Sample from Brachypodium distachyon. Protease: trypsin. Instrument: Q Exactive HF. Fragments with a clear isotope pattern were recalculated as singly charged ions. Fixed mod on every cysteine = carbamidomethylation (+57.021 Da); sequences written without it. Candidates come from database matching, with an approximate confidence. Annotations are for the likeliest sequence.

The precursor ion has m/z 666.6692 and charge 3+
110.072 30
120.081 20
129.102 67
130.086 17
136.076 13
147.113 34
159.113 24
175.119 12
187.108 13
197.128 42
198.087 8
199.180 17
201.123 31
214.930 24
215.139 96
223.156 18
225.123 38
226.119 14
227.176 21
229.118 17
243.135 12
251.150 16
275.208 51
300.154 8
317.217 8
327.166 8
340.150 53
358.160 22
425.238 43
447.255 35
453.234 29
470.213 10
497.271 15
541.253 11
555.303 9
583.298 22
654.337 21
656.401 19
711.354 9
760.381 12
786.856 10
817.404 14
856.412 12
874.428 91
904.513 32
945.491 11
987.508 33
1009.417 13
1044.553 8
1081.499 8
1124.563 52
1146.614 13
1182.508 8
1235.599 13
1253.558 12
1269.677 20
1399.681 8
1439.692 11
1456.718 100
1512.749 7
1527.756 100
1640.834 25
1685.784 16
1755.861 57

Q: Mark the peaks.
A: 110.07 (imm. H) | 120.08 (imm. F) | 129.10 (y1-H2O) | 130.09 (y1-NH3) | 147.11 (y1) | 187.11 (y3-NH3^2+) | 201.12 (int. LD-CO) | 215.14 (a2) | 223.16 (int. HL-CO) | 225.12 (b2-H2O) | 229.12 (int. LD) | 243.14 (b2) | 251.15 (int. HL) | 275.21 (y2) | 300.15 (int. DLA) | 340.15 (b3-H2O) | 358.16 (b3) | 447.26 (y4) | 453.23 (b4-H2O) | 470.21 (int. GFQH) | 760.38 (y7) | 817.40 (y8) | 856.41 (b8-H2O) | 874.43 (b8) | 987.51 (y10) | 1124.56 (b10) | 1235.60 (y12-NH3) | 1399.68 (y13) | 1439.69 (y14-NH3) | 1456.72 (y14) | 1527.76 (y15) | 1640.83 (y16) | 1755.86 (y17)

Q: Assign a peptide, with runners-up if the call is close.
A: ELDLAGFQHLGGPTDGDKK
ID confidence: firm, 99%

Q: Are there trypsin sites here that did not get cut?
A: 1 skipped, after K18.